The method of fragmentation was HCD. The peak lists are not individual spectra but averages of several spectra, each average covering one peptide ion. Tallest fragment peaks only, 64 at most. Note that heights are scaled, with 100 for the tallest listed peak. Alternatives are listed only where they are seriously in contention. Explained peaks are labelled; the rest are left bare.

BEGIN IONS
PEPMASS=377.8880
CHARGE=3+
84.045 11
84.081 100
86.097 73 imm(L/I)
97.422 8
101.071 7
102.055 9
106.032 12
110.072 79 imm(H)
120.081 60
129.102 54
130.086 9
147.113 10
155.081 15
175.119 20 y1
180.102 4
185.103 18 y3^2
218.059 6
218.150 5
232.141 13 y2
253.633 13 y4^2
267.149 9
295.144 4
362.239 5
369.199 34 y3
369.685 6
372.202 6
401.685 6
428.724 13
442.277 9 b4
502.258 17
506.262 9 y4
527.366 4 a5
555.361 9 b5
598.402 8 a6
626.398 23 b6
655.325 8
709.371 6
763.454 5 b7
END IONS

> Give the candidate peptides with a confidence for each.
{"LRTAIAHHGR": "confident"}

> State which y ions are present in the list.
y1, y2, y3 and y4.

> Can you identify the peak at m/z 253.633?
The peak at m/z 253.633 is the ion y4^2, which here means the last 4 residues (HHGR), charge 2+.

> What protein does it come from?
Uncharacterized protein YdcY (ydcY, P64455), residues 48 to 57.